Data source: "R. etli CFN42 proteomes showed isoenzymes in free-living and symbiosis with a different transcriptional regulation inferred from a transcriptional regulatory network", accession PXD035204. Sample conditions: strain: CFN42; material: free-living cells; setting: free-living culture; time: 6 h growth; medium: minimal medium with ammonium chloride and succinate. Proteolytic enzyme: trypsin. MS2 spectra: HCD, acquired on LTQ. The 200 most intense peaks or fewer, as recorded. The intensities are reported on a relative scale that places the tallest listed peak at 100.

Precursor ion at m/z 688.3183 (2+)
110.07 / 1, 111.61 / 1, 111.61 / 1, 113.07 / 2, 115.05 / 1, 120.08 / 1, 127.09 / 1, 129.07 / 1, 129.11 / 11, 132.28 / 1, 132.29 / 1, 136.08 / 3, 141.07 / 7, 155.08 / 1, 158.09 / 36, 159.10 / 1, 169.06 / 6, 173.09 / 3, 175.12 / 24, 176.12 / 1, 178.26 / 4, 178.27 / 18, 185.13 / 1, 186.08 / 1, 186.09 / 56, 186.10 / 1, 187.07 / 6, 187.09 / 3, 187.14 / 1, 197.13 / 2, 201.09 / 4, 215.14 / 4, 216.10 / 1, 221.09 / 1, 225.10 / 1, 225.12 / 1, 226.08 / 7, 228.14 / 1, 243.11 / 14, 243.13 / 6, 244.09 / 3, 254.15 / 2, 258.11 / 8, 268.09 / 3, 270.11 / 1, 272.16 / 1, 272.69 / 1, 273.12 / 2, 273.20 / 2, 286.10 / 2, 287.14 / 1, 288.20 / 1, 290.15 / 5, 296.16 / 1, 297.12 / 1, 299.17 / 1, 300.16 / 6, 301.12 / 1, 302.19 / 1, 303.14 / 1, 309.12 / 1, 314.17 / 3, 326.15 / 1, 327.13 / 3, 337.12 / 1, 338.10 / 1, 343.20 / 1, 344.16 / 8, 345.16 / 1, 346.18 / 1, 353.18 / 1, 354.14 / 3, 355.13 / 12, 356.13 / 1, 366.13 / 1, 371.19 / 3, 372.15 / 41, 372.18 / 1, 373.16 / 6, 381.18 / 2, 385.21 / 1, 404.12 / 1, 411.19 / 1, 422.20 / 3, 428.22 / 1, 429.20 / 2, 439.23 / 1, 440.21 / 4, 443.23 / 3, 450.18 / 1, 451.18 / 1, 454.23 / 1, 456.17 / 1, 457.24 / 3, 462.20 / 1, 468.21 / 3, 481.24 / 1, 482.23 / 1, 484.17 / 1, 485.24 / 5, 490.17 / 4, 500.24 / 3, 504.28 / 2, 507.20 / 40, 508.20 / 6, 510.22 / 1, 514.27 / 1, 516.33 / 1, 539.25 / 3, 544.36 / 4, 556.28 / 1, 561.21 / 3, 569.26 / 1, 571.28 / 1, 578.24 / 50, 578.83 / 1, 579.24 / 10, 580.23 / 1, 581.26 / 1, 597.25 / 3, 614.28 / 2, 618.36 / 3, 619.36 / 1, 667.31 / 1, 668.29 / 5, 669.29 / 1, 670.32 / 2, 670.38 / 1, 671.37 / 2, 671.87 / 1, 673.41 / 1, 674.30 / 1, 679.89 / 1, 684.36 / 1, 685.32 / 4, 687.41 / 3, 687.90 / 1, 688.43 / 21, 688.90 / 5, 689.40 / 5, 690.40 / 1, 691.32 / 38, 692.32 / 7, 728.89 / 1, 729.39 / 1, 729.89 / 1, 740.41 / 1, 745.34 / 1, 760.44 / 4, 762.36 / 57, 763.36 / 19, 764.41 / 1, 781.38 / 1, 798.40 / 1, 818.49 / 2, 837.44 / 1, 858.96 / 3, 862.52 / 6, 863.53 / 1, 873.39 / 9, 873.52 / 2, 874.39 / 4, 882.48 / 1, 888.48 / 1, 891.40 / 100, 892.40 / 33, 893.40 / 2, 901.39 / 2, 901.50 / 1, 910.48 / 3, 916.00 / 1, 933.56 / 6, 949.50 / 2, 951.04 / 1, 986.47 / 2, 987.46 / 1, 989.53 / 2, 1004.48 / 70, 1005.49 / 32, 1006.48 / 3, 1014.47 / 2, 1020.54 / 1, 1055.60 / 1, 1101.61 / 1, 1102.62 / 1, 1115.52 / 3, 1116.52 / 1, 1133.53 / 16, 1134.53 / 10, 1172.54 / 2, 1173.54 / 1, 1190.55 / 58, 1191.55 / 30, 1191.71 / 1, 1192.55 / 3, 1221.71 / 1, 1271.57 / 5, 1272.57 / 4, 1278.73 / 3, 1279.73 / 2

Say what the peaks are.
129.07 int. AG, 158.09 a2, 159.10 a2 13C, 169.06 b2-NH3, 173.09 int. EA-CO, 175.12 y1, 176.12 y1 13C, 185.13 int. AL, 186.09 b2, 187.07 int. GE, 187.09 b2 13C, 201.09 int. EA, 215.14 int. EI-CO, 225.10 b3-H2O, 225.12 int. EI-H2O, 226.08 b3-NH3, 243.11 b3, 243.13 int. EI, 258.11 int. AGE, 273.12 y2-NH3, 290.15 y2, 296.16 int. IEA-H2O, 300.16 int. GEI, 314.17 int. IEA, 344.16 a4, 345.16 a4 13C, 354.14 b4-H2O, 355.13 b4-NH3, 356.13 b4-NH3 13C, 371.19 int. AGEI, 372.15 b4, 372.18 int. EIE, 373.16 b4 13C, 385.21 int. EALA, 404.12 int. AGC(cam)D, 429.20 int. GEIE, 450.18 y3, 457.24 a5, 468.21 b5-NH3, 485.24 b5, 490.17 y4-NH3, 507.20 y4, 508.20 y4 13C, 561.21 y5-NH3, 578.24 y5, 579.24 y5 13C, 597.25 b6-NH3, 614.28 b6, 667.31 b7-H2O, 668.29 b7-NH3, 669.29 b7-NH3 13C, 674.30 y6-NH3, 685.32 b7, 691.32 y6, 692.32 y6 13C, 762.36 y7, 763.36 y7 13C, 781.38 b8-NH3, 798.40 b8, 873.39 y8-H2O, 874.39 y8-H2O 13C, 891.40 y8, 892.40 y8 13C, 893.40 y8 13C2, 986.47 y9-H2O, 987.46 y9-NH3, 1004.48 y9, 1005.49 y9 13C, 1006.48 y9 13C2, 1115.52 y10-H2O, 1116.52 y10-H2O 13C, 1133.53 y10, 1134.53 y10 13C, 1172.54 y11-H2O, 1173.54 y11-H2O 13C, 1190.55 y11, 1191.55 y11 13C, 1192.55 y11 13C2

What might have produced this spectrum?
* NAGEIEALAGC(cam)DR (confident, 99%)

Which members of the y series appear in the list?
y1, y2, y3, y4, y5, y6, y7, y8, y9, y10 and y11.

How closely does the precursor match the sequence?
The computed m/z is 688.3172; the error is therefore +1.6 ppm.

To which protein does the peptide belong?
Transaldolase (tal, Q2K414), residues 228 to 240.

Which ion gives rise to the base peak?
m/z 891.40 is y8: the last 8 residues (EALAGCDR), charge 1+.